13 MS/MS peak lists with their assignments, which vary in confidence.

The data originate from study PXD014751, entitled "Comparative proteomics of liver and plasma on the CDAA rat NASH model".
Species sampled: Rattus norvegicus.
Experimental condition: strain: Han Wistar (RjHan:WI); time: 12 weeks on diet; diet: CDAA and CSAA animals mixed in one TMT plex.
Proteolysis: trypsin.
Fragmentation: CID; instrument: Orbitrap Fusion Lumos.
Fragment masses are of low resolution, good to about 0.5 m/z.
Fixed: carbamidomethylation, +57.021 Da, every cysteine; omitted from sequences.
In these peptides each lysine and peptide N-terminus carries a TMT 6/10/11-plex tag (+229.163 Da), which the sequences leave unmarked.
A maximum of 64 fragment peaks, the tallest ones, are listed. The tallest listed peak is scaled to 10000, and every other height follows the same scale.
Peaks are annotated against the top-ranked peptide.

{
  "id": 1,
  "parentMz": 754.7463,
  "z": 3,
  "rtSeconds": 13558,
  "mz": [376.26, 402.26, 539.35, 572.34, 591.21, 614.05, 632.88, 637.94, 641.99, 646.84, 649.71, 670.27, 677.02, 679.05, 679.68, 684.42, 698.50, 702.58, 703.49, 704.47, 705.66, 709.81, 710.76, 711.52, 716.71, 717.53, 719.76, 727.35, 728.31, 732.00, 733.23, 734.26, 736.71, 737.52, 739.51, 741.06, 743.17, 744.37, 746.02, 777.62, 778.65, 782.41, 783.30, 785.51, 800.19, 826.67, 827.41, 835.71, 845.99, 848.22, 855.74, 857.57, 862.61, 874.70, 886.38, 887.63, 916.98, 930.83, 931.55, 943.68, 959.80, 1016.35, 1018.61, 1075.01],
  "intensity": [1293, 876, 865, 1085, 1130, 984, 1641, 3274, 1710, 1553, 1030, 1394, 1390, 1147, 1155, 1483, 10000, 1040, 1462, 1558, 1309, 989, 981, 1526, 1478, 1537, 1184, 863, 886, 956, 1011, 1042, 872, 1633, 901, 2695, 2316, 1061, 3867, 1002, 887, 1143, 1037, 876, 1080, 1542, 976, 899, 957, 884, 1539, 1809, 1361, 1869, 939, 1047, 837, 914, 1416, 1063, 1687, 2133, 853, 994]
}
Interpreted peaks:
* 402.26 = y4
* 572.34 = y6
* 637.94 = b10-H2O++
* 703.49 = b11++
* 732.00 = b12++
* 845.99 = b14++
* 857.57 = y9
* 862.61 = b6
* 874.70 = b15++
* 886.38 = y18++
* 959.80 = b17++
* 1016.35 = b18++
Candidate sequences:
1. VYANGQSETILGDLGLGLGR: 0.90
Mods: only the fixed ones
Specificity: one end was not made by the enzyme

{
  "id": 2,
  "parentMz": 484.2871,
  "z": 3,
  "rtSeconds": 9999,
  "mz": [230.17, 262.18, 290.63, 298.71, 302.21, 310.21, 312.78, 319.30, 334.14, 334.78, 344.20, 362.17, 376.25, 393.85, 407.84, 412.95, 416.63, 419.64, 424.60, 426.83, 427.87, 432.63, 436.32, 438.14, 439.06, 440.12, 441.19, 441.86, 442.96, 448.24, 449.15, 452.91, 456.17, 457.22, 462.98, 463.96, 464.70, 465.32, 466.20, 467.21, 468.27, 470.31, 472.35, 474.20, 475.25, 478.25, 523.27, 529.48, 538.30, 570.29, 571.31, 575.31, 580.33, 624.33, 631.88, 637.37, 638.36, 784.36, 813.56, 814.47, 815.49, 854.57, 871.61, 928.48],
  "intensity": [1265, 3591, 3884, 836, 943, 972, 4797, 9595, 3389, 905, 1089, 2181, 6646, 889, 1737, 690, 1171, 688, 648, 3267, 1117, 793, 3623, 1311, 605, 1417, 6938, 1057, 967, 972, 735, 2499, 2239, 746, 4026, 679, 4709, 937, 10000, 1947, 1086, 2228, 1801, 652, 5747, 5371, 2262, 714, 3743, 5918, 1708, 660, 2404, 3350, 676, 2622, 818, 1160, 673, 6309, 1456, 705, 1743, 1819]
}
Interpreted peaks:
* 262.18 = y2++
* 290.63 = y3++
* 319.30 = y4++
* 334.14 = b4++
* 376.25 = y1
* 407.84 = b5++
* 436.32 = b6++
* 441.19 = y6++
* 464.70 = b7++
* 478.25 = precursor-H2O+++
* 523.27 = y2
* 529.48 = b8-H2O++
* 538.30 = b8++
* 570.29 = b3
* 571.31 = b3 isotope
* 580.33 = y3
* 637.37 = y4
* 638.36 = y4 isotope
* 784.36 = y5
* 814.47 = b5
* 815.49 = b5 isotope
* 854.57 = b6-NH3
* 871.61 = b6
* 928.48 = b7
Candidate sequences:
1. LNLPFGGM[Oxidation]K: 0.99
Mods: oxidation on M8
Specificity: one end was not made by the enzyme

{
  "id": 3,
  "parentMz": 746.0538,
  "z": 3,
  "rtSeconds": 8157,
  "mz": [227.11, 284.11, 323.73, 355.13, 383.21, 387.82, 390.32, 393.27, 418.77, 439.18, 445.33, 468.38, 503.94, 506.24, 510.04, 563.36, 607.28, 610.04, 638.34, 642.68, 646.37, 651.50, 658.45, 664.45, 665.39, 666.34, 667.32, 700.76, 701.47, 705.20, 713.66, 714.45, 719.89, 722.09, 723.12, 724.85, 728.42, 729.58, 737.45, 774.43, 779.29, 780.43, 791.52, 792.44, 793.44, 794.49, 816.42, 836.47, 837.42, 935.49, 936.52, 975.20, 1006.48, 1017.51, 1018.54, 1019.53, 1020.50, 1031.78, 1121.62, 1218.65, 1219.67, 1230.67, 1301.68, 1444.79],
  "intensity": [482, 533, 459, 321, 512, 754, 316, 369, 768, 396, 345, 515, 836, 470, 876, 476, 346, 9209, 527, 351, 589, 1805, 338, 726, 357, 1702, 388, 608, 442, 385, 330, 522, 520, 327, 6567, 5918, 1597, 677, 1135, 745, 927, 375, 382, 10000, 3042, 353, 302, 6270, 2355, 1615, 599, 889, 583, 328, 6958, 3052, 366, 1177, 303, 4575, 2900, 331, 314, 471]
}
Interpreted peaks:
* 390.32 = y7++
* 393.27 = b1
* 418.77 = y8++
* 468.38 = y9++
* 503.94 = y10++
* 506.24 = b2
* 510.04 = b7++
* 563.36 = b3
* 610.04 = y12++
* 646.37 = b4-H2O
* 651.50 = b10++
* 664.45 = b4
* 666.34 = y6
* 667.32 = y6 isotope
* 723.12 = y14++
* 774.43 = b5-H2O
* 779.29 = y7
* 780.43 = y7 isotope
* 792.44 = b5
* 793.44 = b5 isotope
* 836.47 = y8
* 935.49 = y9
* 936.52 = y9 isotope
* 975.20 = b17++
* 1006.48 = y10
* 1018.54 = b7
* 1019.53 = b7 isotope
* 1031.78 = b18++
* 1121.62 = y11
* 1218.65 = y12
* 1219.67 = y12 isotope
* 1230.67 = b9
* 1301.68 = b10
* 1444.79 = y14
Candidate sequences:
1. YLGTQPEPDAVGLD[Dehydrated]SGHIR: 0.45
2. YLGTQPEPDAVGLDS[Dehydrated]GHIR: 0.40
3. none of these: 0.15
Positional isomers that this scan does not fully resolve.

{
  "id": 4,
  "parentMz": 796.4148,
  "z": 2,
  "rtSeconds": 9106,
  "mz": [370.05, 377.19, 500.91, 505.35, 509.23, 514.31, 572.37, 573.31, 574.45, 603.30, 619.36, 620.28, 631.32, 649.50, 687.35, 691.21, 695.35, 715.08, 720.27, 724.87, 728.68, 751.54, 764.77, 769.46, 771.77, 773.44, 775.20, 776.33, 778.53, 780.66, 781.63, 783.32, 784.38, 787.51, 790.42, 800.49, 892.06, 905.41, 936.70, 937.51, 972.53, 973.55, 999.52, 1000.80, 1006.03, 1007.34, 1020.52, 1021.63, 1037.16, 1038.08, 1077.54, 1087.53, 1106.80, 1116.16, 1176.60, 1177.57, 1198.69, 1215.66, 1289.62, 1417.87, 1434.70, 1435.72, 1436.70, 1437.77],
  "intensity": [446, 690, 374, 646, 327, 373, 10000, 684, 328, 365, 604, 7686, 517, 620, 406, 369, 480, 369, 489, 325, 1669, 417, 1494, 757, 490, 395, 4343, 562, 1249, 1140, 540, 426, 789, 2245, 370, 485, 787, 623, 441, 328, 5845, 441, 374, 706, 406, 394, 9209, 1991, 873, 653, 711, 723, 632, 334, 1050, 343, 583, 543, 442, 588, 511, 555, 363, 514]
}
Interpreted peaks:
* 377.19 = b1
* 505.35 = b2
* 572.37 = y5
* 573.31 = y5 isotope
* 603.30 = b3-NH3
* 620.28 = b3
* 687.35 = y6
* 787.51 = precursor-H2O++
* 800.49 = y7
* 905.41 = b6
* 972.53 = y9
* 973.55 = y9 isotope
* 1020.52 = b7
* 1021.63 = b7 isotope
* 1077.54 = b8
* 1087.53 = y10
* 1176.60 = b9
* 1177.57 = b9 isotope
* 1215.66 = y11
* 1289.62 = b10
* 1417.87 = b11
Candidate sequences:
1. FQN[Deamidated]GDIDGVLQR: 0.99
Mods: deamidation on N3

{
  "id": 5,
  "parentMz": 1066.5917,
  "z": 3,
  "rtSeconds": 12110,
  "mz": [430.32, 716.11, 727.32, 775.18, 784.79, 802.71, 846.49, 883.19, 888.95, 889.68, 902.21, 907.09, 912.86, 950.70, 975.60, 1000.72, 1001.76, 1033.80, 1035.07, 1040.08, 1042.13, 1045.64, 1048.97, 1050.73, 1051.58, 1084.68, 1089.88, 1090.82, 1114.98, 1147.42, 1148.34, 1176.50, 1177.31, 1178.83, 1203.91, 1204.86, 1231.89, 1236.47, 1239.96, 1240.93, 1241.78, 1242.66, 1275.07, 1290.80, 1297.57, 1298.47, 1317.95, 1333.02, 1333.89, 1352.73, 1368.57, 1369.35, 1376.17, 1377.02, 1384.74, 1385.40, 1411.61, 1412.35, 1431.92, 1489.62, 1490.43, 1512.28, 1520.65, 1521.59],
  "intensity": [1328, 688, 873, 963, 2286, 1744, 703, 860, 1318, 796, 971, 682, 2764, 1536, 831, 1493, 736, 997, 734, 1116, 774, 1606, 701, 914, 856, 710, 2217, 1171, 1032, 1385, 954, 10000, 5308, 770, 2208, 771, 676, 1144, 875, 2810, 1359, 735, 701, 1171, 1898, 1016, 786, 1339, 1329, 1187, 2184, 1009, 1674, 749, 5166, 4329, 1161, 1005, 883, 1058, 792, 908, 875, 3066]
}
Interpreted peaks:
* 430.32 = b2
* 716.11 = y8++
* 727.32 = b5
* 975.60 = y4
* 1084.68 = b8
* 1089.88 = y5
* 1090.82 = y5 isotope
* 1114.98 = y14++
* 1236.47 = y16++
* 1290.80 = b18++
* 1317.95 = y7
* 1384.74 = y19++
* 1411.61 = b20++
Candidate sequences:
1. SIPTVNENLEN[Deamidated]YYLEVNKLEK: 0.30
2. SIPTVNENLENYYLEVN[Deamidated]KLEK: 0.20
3. SIPTVNENLENYYLEVNKLEK picked at isotope +1: 0.20
4. SIPTVNEN[Deamidated]LENYYLEVNKLEK: 0.15
5. none of these: 0.15

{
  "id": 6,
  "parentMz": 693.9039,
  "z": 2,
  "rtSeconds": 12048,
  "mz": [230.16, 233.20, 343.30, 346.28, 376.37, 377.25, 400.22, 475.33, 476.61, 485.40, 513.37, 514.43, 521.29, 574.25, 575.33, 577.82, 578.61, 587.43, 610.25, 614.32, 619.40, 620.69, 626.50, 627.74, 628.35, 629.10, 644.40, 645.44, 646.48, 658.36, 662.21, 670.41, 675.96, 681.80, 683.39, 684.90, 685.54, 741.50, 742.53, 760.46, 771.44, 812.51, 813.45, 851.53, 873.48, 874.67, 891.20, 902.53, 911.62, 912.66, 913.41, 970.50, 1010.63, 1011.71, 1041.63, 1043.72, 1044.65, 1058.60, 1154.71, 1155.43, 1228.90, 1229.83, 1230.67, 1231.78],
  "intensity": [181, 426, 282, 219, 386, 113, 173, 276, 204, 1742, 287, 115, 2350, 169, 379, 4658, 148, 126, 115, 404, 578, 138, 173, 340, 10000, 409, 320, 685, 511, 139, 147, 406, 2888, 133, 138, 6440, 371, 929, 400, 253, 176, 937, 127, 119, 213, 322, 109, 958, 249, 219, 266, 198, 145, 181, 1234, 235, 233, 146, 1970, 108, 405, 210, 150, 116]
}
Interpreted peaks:
* 233.20 = y2
* 346.28 = y3
* 485.40 = b3
* 575.33 = y6
* 684.90 = precursor-H2O++
* 812.51 = b6
* 813.45 = b6 isotope
* 902.53 = y9
* 913.41 = b7
* 1041.63 = b9
* 1154.71 = b10
Candidate sequences:
1. VGVPTETGALTL: 0.99
Mods: only the fixed ones
Specificity: one end was not made by the enzyme

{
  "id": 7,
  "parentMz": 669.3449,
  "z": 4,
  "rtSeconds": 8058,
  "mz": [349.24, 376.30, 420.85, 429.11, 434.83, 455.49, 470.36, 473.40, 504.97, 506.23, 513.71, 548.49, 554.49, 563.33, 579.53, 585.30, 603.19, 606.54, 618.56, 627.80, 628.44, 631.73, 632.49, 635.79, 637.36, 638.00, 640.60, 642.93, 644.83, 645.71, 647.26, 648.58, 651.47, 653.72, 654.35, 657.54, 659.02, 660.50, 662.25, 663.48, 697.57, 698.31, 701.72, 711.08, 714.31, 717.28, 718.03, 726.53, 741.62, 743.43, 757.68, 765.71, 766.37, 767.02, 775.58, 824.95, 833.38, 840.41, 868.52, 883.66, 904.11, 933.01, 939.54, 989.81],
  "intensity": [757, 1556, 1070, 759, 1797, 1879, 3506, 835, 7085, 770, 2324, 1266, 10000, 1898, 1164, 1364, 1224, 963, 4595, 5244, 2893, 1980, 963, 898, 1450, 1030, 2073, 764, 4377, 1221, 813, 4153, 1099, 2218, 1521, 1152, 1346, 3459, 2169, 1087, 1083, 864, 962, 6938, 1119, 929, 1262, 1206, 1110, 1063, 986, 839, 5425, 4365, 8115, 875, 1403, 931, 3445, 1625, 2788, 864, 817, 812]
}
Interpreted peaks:
* 349.24 = y4++
* 376.30 = y1
* 434.83 = b6++
* 470.36 = b7++
* 473.40 = y2
* 548.49 = y8++
* 563.33 = b9++
* 585.30 = b3
* 618.56 = y10-H3PO4++
* 627.80 = b10++
* 644.83 = precursor-H3PO4++++
* 654.35 = b4-H2O
* 697.57 = y4 or y18+++
* 711.08 = y11++
* 741.62 = b13-H3PO4++
* 775.58 = y12++
* 824.95 = y13++
* 868.52 = b6 or y14++
* 883.66 = b15++
* 904.11 = y15++
* 933.01 = b16++
* 939.54 = b7
* 989.81 = b17++
Candidate sequences:
1. HAFSPVASVESAS[Phospho]GEVLHSPK: 0.80
2. HAFSPVASVESASGEVLHS[Phospho]PK: 0.10
Positional isomers that this scan does not fully resolve.

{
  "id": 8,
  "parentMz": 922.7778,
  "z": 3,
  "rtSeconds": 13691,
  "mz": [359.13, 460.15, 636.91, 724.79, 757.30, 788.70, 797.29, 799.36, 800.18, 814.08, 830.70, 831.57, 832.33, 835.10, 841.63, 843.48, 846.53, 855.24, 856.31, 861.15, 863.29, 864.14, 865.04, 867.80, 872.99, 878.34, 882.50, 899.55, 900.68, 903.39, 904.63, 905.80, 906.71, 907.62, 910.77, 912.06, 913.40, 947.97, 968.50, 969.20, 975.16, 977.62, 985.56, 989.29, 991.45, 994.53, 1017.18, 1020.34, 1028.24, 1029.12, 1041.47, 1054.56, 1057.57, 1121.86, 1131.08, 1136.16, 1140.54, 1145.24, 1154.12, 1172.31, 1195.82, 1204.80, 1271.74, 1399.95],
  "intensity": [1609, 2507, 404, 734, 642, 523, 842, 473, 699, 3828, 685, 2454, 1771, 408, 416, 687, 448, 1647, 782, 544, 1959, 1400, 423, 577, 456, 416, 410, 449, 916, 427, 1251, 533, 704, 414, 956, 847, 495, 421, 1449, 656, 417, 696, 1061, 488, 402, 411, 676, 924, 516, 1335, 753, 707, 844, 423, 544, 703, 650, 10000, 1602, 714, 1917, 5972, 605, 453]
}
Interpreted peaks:
* 359.13 = y3
* 460.15 = y4
* 797.29 = y7
* 814.08 = b13++
* 843.48 = b6
* 863.29 = b14++
* 912.06 = b15-H2O++
* 985.56 = b16++
* 1029.12 = b17++
* 1041.47 = y9
* 1057.57 = b8
* 1140.54 = y10
* 1145.24 = b19-H2O++
* 1154.12 = b19++
* 1195.82 = b20-H2O++
* 1204.80 = b20++
* 1271.74 = b10
Candidate sequences:
1. SGNQQVLTDVQNLVDESSYTPQD: 0.90
Mods: only the fixed ones
Specificity: one end was not made by the enzyme

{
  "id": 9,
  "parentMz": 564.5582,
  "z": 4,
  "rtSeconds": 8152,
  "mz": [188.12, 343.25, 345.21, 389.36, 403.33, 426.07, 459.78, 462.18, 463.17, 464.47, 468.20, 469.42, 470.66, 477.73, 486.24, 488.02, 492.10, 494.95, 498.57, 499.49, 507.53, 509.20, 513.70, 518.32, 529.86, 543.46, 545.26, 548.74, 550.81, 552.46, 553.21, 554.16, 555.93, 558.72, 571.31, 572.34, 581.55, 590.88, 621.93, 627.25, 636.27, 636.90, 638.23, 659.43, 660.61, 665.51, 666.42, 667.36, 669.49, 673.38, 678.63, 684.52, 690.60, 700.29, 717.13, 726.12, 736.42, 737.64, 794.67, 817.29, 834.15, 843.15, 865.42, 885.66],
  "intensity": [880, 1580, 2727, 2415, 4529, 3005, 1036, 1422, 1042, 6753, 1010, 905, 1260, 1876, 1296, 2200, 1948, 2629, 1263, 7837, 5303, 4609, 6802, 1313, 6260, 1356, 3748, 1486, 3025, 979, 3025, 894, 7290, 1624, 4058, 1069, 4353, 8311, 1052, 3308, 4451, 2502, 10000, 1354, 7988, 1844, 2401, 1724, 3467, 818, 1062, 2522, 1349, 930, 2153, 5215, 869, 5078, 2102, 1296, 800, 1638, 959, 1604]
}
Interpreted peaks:
* 343.25 = b1
* 403.33 = b5++
* 426.07 = b7+++
* 459.78 = b6++
* 464.47 = b8+++
* 468.20 = y4-H2O
* 486.24 = y4
* 507.53 = b9+++
* 545.26 = b10+++
* 571.31 = b3
* 572.34 = b3 isotope
* 590.88 = b11+++
* 669.49 = y9++
* 726.12 = y10++
* 736.42 = y6
* 794.67 = y11++
* 817.29 = b10++
* 843.15 = y12++
* 865.42 = y7
* 885.66 = b11++
Candidate sequences:
1. LPMPHLKDELHHSGW: 0.99
Mods: only the fixed ones
Specificity: one end was not made by the enzyme

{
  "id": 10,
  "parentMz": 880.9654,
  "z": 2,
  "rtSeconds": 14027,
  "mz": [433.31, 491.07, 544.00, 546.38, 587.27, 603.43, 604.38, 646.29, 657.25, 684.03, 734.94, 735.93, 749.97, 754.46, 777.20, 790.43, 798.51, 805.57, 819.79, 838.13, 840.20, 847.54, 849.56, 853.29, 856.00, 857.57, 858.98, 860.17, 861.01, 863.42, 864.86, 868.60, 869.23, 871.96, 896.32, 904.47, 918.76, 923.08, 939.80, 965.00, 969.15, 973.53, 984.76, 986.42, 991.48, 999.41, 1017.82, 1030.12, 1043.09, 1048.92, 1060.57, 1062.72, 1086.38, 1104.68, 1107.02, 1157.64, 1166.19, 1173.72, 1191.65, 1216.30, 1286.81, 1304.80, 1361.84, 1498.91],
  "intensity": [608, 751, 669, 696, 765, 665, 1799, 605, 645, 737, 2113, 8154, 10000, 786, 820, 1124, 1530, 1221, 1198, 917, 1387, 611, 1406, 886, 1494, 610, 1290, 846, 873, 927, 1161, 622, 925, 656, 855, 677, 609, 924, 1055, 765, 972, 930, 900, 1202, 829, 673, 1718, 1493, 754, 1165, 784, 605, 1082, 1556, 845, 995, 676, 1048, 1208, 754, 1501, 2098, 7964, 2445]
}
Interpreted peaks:
* 587.27 = b3-NH3
* 604.38 = b3
* 684.03 = y13-H2O++
* 749.97 = b12++
* 790.43 = b4
* 798.51 = b13++
* 847.54 = b5
* 857.57 = y8
* 871.96 = precursor-H2O++
* 904.47 = b6
* 973.53 = b7-H2O
* 991.48 = b7
* 1104.68 = b8
* 1157.64 = y11
* 1173.72 = b9-H2O
* 1191.65 = b9
* 1286.81 = b10-H2O
* 1304.80 = b10
* 1361.84 = b11
* 1498.91 = b12
Candidate sequences:
1. FNIWGGSLSLGHPF: 0.99
Mods: only the fixed ones
Specificity: one end was not made by the enzyme

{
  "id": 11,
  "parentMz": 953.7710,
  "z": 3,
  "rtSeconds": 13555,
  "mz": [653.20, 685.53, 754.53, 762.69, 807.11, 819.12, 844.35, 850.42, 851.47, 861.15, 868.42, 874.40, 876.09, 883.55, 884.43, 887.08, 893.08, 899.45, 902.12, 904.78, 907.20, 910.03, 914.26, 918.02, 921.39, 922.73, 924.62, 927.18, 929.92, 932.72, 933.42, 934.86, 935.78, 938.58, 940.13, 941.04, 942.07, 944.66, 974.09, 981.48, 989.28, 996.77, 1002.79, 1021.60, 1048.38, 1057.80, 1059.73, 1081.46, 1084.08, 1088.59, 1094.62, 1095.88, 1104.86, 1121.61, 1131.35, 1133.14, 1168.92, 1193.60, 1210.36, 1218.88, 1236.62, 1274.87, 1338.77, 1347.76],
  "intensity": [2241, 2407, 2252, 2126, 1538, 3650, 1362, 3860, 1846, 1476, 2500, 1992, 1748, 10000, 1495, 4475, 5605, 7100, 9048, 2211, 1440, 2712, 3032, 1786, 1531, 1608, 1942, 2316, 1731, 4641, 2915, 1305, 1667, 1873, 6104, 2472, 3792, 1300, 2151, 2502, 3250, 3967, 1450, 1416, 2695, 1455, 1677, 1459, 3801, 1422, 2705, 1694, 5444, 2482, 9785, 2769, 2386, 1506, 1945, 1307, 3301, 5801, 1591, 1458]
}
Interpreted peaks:
* 685.53 = b4
* 819.12 = b11++
* 868.42 = y8
* 883.55 = b12++
* 940.13 = b13++
* 981.48 = y9
* 996.77 = b14++
* 1088.59 = b7
* 1094.62 = y10
* 1104.86 = b16++
* 1131.35 = b17-H2O++
* 1168.92 = b18++
* 1274.87 = b20-H2O++
* 1347.76 = b21++
Candidate sequences:
1. QVEVDCQQCM[Oxidation]LEILDTAGTEQF: 0.60
2. none of these: 0.40

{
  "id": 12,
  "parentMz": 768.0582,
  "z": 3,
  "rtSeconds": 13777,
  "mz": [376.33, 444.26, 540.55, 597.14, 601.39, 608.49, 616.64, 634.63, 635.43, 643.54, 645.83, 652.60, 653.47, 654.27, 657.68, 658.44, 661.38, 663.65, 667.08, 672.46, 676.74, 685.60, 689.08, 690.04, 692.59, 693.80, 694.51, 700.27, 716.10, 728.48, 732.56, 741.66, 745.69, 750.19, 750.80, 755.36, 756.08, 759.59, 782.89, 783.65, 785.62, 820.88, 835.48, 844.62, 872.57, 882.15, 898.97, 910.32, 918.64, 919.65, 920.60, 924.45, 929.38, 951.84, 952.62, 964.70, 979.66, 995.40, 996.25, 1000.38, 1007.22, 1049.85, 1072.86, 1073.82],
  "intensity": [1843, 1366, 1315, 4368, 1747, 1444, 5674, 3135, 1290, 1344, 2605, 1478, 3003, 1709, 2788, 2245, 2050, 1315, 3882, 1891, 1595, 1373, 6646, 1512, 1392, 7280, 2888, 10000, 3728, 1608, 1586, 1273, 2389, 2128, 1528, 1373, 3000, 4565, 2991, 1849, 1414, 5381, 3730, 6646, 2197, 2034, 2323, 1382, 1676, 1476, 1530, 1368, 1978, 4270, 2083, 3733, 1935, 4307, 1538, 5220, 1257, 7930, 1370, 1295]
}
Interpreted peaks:
* 444.26 = b2
* 672.46 = b10++
* 716.10 = b11++
* 728.48 = y7
* 759.59 = b12++ or b5
* 872.57 = b6 or y9
* 964.70 = b17++
* 1000.38 = b18++ or b7
* 1049.85 = b19++
Candidate sequences:
1. DVPAFLQQSQSSGPGQAAVW: 0.85
2. none of these: 0.15
Mods: only the fixed ones
Specificity: one end was not made by the enzyme

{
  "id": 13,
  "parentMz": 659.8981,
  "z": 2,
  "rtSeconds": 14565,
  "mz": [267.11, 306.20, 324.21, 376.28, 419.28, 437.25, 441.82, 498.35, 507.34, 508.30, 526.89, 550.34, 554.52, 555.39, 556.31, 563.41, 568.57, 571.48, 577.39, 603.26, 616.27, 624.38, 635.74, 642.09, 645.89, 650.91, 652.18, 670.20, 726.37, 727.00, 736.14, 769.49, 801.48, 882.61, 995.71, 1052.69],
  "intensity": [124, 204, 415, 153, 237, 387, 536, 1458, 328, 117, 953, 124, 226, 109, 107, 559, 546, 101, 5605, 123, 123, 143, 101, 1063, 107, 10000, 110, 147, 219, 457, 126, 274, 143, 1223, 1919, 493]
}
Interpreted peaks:
* 306.20 = y3-H2O
* 324.21 = y3
* 419.28 = y4-H2O
* 437.25 = y4
* 650.91 = precursor-H2O++
* 769.49 = b5
* 882.61 = b6
* 995.71 = b7
* 1052.69 = b8
Candidate sequences:
1. VINVNLIGTF: 0.99
Mods: only the fixed ones
Specificity: one end was not made by the enzyme